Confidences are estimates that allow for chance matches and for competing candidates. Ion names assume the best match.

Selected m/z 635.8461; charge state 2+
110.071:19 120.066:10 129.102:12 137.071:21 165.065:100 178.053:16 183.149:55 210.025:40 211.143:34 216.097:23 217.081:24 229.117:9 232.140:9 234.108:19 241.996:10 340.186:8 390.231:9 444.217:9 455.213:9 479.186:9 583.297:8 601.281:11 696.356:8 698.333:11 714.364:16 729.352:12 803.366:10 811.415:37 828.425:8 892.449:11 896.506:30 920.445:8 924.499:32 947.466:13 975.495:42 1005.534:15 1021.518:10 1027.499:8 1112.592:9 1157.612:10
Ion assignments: 120.066 = y1, 183.149 = a2, 211.143 = b2, 216.097 = y2-H2O, 217.081 = y2-NH3, 234.108 = y2, 340.186 = b6-NH3²⁺, 455.213 = int. PIED, 698.333 = int. PIEDKD, 811.415 = b7, 896.506 = a8, 924.499 = b8, 947.466 = y8, 1157.612 = y10
Proposed sequence: IPIEDKDLINT [confident]
PTMs: none
Theoretical neutral mass: 1269.6816 Da
Mass error: -3.1 ppm
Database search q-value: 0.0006
From protein: Desmocollin-3 (DSC3, Q14574)
Organism: Homo sapiens
Peptide ends: one end was not made by the enzyme

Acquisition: Sampled organism(s): Homo sapiens. Sample conditions: material: eccrine sweat; clinical group: healthy. Protease used: trypsin. Acquisition was done on Q Exactive Plus. Fragment m/z values are singly charged equivalents where a charge could be assigned, and as recorded otherwise.